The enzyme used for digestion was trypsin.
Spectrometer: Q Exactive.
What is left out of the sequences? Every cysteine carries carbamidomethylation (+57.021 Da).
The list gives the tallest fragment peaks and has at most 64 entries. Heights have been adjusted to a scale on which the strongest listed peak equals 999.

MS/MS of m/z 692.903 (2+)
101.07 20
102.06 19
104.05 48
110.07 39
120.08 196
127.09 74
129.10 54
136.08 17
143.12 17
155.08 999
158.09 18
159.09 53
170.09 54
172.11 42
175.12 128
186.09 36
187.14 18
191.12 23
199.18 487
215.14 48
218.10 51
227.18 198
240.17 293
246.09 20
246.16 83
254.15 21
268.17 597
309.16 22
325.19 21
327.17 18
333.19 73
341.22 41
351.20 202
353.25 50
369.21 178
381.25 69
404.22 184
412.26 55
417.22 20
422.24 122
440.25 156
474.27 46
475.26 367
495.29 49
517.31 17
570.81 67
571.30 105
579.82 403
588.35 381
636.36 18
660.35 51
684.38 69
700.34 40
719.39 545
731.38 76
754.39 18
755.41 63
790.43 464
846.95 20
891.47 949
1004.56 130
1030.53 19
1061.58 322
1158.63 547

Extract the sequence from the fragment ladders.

For the precursor at m/z 692.903 in charge state 2+, the neutral mass is 1383.791 Da.

In the y series, reading runs from the C-terminus and begins at water plus a proton (19.018):
y1 175.12: +156.10 = R
y2 246.16: +71.04 = A
y3 333.19: +87.03 = S
y4 404.22: +71.03 = A
y5 475.26: +71.04 = A
y6 588.35: +113.09 = L/I
y7 719.39: +131.04 = M
y8 790.43: +71.04 = A
y9 891.47: +101.04 = T
y10 1004.56: +113.09 = L/I
y11 1061.58: +57.02 = G
y12 1158.63: +97.05 = P
Difference between MH+ and the last y ion: 226.17 = perhaps L/I + L/I

Start at 1.007 (a proton) and follow the b series from the N-terminus:
b2 227.18: +226.17 = perhaps L/I + L/I
b4 381.25: +154.07 = a gap that fits G + P (order open)

Reading, N- to C-terminus: [226.17]PGLTAMLAASAR (unresolved stretches are given as masses). Leu and Ile weigh the same, so both are written L.

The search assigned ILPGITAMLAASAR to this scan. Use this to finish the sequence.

226.17 Da is IL, whose residues add up to 226.168.
Total: 1383.791 Da calculated, 1383.791 Da from the precursor.

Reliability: 99%
Ion assignments:
ion	m/z
imm. M	104.05
int PG-CO	127.09
int PG	155.08
y1-NH3	158.09
y1	175.12
int IT-CO	187.14
a2	199.18
int IT	215.14
b2	227.18
y2	246.16
int LPG	268.17
y3	333.19
a4	353.25
int PGIT	369.21
b4	381.25
y4	404.22
int ITAM	417.22
int PGITA	440.25
y5	475.26
y12-H2O(2+)	570.81
y12(2+)	579.82
y6	588.35
y13(2+)	636.36
y7	719.39
y8	790.43
y9	891.47
y10	1004.56
y11	1061.58
y12	1158.63